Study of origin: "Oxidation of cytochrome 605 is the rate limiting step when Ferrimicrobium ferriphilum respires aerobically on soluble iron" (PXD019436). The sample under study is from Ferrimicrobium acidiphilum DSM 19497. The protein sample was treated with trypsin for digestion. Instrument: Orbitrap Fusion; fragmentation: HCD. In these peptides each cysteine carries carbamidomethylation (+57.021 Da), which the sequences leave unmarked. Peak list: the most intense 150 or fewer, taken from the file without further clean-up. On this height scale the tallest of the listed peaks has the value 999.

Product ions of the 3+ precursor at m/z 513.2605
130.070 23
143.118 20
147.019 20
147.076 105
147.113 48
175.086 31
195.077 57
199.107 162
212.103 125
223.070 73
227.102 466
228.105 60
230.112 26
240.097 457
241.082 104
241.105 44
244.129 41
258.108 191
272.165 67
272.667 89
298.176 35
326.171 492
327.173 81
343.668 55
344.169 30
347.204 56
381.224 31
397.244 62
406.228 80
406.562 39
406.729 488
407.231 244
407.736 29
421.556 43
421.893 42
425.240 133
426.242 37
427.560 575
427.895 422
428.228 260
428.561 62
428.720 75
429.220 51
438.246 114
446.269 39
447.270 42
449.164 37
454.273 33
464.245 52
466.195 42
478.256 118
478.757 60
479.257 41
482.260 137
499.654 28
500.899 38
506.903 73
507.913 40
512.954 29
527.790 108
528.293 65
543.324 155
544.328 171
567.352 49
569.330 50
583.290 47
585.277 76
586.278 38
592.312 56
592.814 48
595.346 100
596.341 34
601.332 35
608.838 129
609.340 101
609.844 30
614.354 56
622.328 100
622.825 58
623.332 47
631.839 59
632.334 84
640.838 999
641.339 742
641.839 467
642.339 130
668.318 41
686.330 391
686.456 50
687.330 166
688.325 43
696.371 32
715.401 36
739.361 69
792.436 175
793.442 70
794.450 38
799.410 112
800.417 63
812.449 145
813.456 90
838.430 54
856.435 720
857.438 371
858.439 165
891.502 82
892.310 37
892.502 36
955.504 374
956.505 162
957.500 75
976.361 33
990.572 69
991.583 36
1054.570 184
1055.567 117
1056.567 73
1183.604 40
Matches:
1. EQPEVVGITM[Oxidation]GPHK 99%
Precursor mass error: -0.6 ppm
Intensity explained: 76%
From protein: Ycf48-like protein (FEAC_23920, A0A0D8FUA9)
Residues: 287-300
Protein's organism: Ferrimicrobium acidiphilum
Measured neutral mass: 1536.760 Da
Stretches of unproven order: E1-Q2, P12-H13
Fragment matches: 147.113 y1; 199.107 int(PE-28); 227.102 int(PE); 228.105 int(PE)+i; 230.112 a2; 240.097 b2-18; 241.082 b2-17; 258.108 b2; 326.171 int(PEV); 327.173 int(PEV)+i; 343.668 y6(2+); 344.169 y6(2+)+i; 381.224 y3; 425.240 int(PEVV); 426.242 int(PEVV)+i; 427.560 y12(3+); 427.895 y12(3+)+i; 428.228 y12(3+)+2i; 428.561 y12(3+)+3i; 428.720 y8(2+); 429.220 y8(2+)+i; 438.246 y4; 466.195 b4-18; 478.256 y9(2+); 478.757 y9(2+)+i; 479.257 y9(2+)+2i; 482.260 int(PEVVG); 527.790 y10(2+); 528.293 y10(2+)+i; 585.277 y5; 586.278 y5+i; 592.312 y11(2+); 592.814 y11(2+)+i; 595.346 int(PEVVGI); 608.838 y12-64(2+); 609.340 y12-64(2+)+i; 609.844 y12-64(2+)+2i; 622.328 y6-64; 623.332 y6-64+i; 640.838 y12(2+); 641.339 y12(2+)+i; 641.839 y12(2+)+2i; 642.339 y12(2+)+3i; 668.318 y6-18; 686.330 y6; 687.330 y6+i; 739.361 b7; 792.436 y8-64; 793.442 y8-64+i; 794.450 y8-64+2i; 799.410 y7; 800.417 y7+i; 838.430 y8-18; 856.435 y8; 857.438 y8+i; 858.439 y8+2i; 891.502 y9-64; 892.502 y9-64+i; 955.504 y9; 956.505 y9+i; 957.500 y9+2i; 990.572 y10-64; 991.583 y10-64+i; 1054.570 y10; 1055.567 y10+i; 1056.567 y10+2i; 1183.604 y11